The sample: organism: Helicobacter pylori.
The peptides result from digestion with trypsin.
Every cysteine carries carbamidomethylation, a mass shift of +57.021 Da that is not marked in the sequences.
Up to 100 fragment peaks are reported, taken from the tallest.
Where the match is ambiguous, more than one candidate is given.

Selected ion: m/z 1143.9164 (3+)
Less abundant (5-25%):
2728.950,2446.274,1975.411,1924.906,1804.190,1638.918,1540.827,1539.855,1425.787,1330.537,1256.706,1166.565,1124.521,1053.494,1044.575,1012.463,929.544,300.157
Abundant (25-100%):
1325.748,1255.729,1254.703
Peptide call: ISVECTPEHLPDHYLVDVAPLDVNESILVR - 0.60
Fragment ions: 929.544 [y(8)]; 1044.575 [y(9)]; 1254.703 [y(11)]; 1325.748 [y(12)]; 1539.855 [y(14)]; 1638.918 [y(15)]; 1053.494 [b(9)]; 1166.565 [b(10)]